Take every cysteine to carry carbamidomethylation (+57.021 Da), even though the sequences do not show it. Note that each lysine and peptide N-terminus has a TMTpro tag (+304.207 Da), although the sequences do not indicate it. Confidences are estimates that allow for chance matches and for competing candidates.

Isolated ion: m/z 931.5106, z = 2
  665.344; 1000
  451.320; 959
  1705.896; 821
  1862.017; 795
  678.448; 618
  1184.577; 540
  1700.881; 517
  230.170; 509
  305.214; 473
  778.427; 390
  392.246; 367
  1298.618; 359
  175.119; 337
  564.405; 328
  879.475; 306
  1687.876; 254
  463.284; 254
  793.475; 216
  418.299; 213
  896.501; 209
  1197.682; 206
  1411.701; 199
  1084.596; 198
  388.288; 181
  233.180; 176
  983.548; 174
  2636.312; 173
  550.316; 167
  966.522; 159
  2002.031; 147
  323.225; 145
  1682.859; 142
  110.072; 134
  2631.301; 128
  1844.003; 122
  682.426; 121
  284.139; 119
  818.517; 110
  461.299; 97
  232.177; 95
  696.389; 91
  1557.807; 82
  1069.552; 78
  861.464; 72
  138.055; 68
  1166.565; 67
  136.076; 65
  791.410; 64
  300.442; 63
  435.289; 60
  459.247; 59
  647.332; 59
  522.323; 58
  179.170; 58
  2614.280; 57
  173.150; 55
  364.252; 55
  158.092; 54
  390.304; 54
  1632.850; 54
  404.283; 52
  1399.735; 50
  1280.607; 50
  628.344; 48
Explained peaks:
* 451.320 = y(1) +K
* 564.405 = y(2) +L
* 678.448 = y(3) +N
* 793.475 = y(4) +D
* 983.548 = y(5) +W[Trp->Kynurenin]
* 1084.596 = y(6) +T
* 1197.682 = y(7) +L
* 1399.735 = y(9) +SD
* 392.246 = b(1) +S
* 463.284 = b(2) +A
* 550.316 = b(3) +S
* 665.344 = b(4) +D
* 778.427 = b(5) +L
* 879.475 = b(6) +T
* 1069.552 = b(7) +W[Trp->Kynurenin]
* 1184.577 = b(8) +D
* 1298.618 = b(9) +N
* 1411.701 = b(10) +L
* 966.522 = y(5)-NH3
* 647.332 = b(4)-H2O
* 861.464 = b(6)-H2O
* 1166.565 = b(8)-H2O
* 1280.607 = b(9)-H2O
* 364.252 = a(1)
* 435.289 = a(2)
* 522.323 = a(3)
* 1862.017 = precursor
* 305.214 = whole tag
Plausible peptides:
1. SASDLTW[Trp->Kynurenin]DNLK: 90%
Modifications: oxidation to kynurenine on W7
Monoisotopic mass: 1861.0078 Da
Share of listed intensity explained: 59%
Bond coverage: 10 of 10
Source protein: Serotransferrin (TF, P02787)
Species: Homo sapiens
Observed mass: 1861.007 Da
Order not shown by the fragments: none

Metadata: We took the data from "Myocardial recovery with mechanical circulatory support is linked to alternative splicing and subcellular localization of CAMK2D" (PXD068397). Organism: Homo sapiens. Cleaved with trypsin. Note that the instrument was Q Exactive HF-X. Multiply charged fragments may be listed at their singly charged m/z, since the data were charge-deconvoluted.